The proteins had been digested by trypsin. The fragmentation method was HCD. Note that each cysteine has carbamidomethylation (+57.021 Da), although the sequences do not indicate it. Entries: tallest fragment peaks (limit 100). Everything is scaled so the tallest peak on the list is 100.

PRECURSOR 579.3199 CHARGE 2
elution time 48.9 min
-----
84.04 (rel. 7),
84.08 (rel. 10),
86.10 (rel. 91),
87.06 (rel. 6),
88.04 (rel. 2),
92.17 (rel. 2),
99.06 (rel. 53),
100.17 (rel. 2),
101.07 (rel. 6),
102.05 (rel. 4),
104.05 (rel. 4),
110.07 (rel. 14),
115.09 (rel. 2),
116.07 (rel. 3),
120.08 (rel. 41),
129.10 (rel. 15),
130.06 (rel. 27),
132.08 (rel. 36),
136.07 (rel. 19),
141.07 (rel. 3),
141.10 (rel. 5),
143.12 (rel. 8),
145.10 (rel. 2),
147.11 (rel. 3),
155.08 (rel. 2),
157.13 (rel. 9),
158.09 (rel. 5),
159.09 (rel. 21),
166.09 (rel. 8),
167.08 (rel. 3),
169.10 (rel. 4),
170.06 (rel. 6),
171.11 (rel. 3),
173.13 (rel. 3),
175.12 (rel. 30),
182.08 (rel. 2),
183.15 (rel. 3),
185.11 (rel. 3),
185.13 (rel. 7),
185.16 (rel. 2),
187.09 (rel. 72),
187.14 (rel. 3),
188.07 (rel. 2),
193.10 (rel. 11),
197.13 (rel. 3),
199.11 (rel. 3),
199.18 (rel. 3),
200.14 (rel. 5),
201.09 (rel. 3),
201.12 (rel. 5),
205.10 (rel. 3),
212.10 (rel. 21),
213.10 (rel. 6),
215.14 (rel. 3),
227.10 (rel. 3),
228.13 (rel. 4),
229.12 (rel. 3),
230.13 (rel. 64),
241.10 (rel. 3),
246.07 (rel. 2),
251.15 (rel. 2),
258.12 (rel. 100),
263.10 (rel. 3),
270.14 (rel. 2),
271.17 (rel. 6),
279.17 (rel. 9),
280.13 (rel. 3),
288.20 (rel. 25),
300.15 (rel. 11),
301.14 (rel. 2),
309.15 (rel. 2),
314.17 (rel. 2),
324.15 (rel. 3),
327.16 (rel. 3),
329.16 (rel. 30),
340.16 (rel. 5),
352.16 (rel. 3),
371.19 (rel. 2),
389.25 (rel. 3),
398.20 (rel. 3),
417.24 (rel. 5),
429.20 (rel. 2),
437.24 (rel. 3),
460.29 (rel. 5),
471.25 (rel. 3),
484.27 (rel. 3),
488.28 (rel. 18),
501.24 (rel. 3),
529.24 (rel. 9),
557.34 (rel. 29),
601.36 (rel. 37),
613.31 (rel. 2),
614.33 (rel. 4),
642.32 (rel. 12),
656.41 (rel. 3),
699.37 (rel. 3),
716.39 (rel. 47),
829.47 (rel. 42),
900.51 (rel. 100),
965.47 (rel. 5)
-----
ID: AWALDIAELR
ID confidence: 0.99
Alternative assignments: n/a
Theoretical neutral mass: 1156.6241 Da | Precursor mass error: +1.0 ppm | Matched intensity: 55% | Backbone bonds with an ion: 8 of 9 | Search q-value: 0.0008 | Order not fixed by the main ion series: A1-W2
Annotation:
175.12,y_1
288.20,y_2
417.24,y_3
488.28,y_4
601.36,y_5
716.39,y_6
829.47,y_7
900.51,y_8
258.12,b_2
329.16,b_3
158.09,y_1-NH3
271.17,y_2-NH3
471.25,y_4-NH3
699.37,y_6-NH3
230.13,a_2
157.13,internal AL-CO
185.13,internal AL
201.09,internal AE
201.12,internal LD-CO
229.12,internal LD
300.15,internal ALD
314.17,internal IAE
429.20,internal DIAE
84.04,E-H2O immonium
86.10,L/I immonium
88.04,D immonium
102.05,E immonium
159.09,W immonium